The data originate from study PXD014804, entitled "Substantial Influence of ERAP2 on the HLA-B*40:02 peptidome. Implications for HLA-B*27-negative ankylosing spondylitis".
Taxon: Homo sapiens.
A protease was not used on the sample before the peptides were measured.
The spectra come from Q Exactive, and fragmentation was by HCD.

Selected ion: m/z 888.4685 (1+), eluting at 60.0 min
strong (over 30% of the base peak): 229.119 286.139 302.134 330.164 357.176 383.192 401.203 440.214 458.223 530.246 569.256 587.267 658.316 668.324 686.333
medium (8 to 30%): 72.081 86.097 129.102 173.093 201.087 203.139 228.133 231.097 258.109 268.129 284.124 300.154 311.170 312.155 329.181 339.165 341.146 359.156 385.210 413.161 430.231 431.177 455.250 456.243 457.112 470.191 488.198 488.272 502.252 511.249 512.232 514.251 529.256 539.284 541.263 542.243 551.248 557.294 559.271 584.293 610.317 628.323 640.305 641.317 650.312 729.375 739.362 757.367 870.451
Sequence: VETAEGVAL (0.99)
Molecular formula: C38H65N9O15
Monoisotopic mass: 887.4600 Da
Precursor error: +1.4 ppm
Matched intensity: 61%
Backbone bonds with an ion: 7 of 8
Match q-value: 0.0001
Taxon: Homo sapiens
Order not shown by the fragments: V1-E2
Matched peaks: 203.139: y2 +AL; 488.272: y5 +EGV; 229.119: b2 +VE; 330.164: b3 +T; 401.203: b4 +A; 530.246: b5 +E; 587.267: b6 +G; 686.333: b7 +V; 757.367: b8 +A; 383.192: b4-18; 512.232: b5-18; 569.256: b6-18; 668.324: b7-18; 739.362: b8-18; 502.252: a5; 559.271: a6; 729.375: a8; 870.451: precursor-18; 173.093: internal TA; 201.087: internal AE; 228.133: internal GVA; 231.097: internal ET; 258.109: internal AEG; 268.129: internal EGV-18; 284.124: internal ETA-18; 286.139: internal EGV; 302.134: internal ETA; 357.176: internal AEGV; 359.156: internal TAEG; 431.177: internal ETAE; 72.081: Imm-V; 86.097: Imm-L/I